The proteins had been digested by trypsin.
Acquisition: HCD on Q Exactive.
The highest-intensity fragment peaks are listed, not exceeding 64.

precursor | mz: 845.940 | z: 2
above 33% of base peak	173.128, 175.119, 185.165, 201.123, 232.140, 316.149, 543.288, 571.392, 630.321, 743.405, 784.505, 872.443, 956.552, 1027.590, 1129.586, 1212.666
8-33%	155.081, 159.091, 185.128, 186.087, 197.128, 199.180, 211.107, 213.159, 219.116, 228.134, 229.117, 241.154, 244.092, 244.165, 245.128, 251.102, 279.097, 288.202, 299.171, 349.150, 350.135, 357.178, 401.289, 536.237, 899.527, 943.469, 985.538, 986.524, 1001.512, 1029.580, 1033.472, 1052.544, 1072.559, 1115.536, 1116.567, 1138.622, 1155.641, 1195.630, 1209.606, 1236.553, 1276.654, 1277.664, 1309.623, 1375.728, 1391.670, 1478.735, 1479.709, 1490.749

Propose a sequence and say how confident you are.
SLDYGQAGDNVGLLLR - secure

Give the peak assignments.
175.119: y(1)
288.202: y(2)
401.289: y(3)
571.392: y(5)
784.505: y(7)
899.527: y(8)
956.552: y(9)
1027.590: y(10)
1155.641: y(11)
1212.666: y(12)
1375.728: y(13)
1490.749: y(14)
201.123: b(2)
316.149: b(3)
536.237: b(5)
1138.622: y(11)-NH3
1195.630: y(12)-NH3
173.128: a(2)
186.087: internal GQ
229.117: internal LD
244.092: internal AGD
251.102: internal DY-CO
279.097: internal DY
349.150: internal YGQ

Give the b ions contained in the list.
b2, b3 and b5.

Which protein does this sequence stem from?
Elongation factor Tu (LOC104235238, A0A1U7X8S3, Nicotiana sylvestris), residues 317 to 332 (shared; other genes: 1).

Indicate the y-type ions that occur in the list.
y1, y2, y3, y5, y7, y8, y9, y10, y11, y12, y13 and y14.

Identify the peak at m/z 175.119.
m/z 175.119 is due to y(1), that is, the last residue (R), charge 1+.